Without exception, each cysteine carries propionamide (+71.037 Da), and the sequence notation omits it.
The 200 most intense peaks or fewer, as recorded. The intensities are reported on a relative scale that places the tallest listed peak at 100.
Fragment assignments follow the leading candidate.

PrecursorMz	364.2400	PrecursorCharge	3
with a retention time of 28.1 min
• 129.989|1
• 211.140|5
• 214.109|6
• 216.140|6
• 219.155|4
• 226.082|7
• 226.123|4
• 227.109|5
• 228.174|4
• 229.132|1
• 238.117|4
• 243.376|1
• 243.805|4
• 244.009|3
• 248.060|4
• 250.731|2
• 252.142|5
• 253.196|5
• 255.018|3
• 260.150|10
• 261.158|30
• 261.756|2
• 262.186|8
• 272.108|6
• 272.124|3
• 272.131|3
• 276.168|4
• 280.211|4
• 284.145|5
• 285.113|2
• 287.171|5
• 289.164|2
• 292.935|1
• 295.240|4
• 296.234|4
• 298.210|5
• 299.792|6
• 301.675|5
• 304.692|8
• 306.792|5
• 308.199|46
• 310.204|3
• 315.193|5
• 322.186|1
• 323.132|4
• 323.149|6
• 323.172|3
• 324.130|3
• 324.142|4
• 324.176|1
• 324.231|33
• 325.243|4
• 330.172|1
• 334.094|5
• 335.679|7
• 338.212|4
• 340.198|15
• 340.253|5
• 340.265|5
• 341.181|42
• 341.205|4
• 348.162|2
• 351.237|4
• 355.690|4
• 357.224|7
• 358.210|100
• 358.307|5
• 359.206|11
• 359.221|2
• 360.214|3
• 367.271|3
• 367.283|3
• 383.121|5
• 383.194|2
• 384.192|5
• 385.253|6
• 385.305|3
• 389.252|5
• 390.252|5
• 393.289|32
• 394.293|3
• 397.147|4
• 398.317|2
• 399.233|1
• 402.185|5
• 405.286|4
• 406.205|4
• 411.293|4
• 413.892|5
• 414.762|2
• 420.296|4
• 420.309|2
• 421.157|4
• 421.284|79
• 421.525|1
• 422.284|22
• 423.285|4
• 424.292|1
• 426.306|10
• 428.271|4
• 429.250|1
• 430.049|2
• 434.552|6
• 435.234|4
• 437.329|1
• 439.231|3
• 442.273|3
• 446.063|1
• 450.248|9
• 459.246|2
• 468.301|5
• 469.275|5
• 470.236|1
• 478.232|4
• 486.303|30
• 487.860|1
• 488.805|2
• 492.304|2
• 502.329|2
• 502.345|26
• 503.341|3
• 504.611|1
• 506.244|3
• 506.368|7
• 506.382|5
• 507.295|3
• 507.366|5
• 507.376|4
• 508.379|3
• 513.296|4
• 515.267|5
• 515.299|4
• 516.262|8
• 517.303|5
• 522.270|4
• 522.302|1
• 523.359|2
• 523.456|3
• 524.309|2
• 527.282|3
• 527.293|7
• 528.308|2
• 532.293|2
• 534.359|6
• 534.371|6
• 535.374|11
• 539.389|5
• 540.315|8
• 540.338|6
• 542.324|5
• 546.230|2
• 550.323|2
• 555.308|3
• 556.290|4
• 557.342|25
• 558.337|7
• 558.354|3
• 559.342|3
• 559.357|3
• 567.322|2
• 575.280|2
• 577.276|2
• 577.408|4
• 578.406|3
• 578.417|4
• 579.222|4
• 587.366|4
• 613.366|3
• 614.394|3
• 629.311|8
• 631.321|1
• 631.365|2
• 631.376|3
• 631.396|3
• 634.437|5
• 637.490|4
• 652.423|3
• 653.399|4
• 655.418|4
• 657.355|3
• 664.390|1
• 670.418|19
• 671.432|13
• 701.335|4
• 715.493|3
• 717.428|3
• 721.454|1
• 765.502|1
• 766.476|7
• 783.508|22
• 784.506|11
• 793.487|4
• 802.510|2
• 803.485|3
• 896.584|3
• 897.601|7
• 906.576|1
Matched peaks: 261.158 (y2 +NK), 358.210 (y3 +P), 486.303 (y4 +K), 557.342 (y5 +A), 670.418 (y6 +I), 783.508 (y7 +L), 896.584 (y8 +L), 308.199 (b3 +PPL), 421.284 (b4 +L), 534.371 (b5 +I), 340.198 (y3-H2O), 341.181 (y3-NH3), 469.275 (y4-NH3), 540.315 (y5-NH3), 653.399 (y6-NH3), 766.476 (y7-NH3), 715.493 (b7-H2O), 393.289 (a4), 324.231 (internal PLL), 426.306 (internal LIAK), 394.293 (a4 iso1), 422.284 (b4 iso1), 423.285 (b4 iso2), 424.292 (b4 iso3), 784.506 (y7 iso1)
Proposed sequence: PPLLIAKPNK - very high, 99%
Molecular formula: C52H91N13O12
Theoretical neutral mass: 1089.6910 Da
Error: +6.5 ppm
Matched intensity: 45%
Specificity: one end was not made by the enzyme
Residues the ladder does not order: N9-K10

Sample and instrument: Species sampled: Homo sapiens. Pathological Tau was isolated from post-mortem brains of people with different tauopathies (Alzheimer disease, familial AD, chronic traumatic encephalopathy, corticobasal degeneration, Pick's disease, progressive supranuclear palsy, dementia with Lewy bodies) and healthy controls to map disease-specific post-translational modifications. This subset holds data-dependent acquisition runs of sarkosyl-insoluble Tau fractions from Alzheimer disease and chronic traumatic encephalopathy cases. Conditions of this sample: material: cerebral cortex; clinical group: chronic traumatic encephalopathy; extract: sarkosyl-insoluble fraction. Peptides were produced with trypsin as the protease. The spectra were recorded on timsTOF Pro.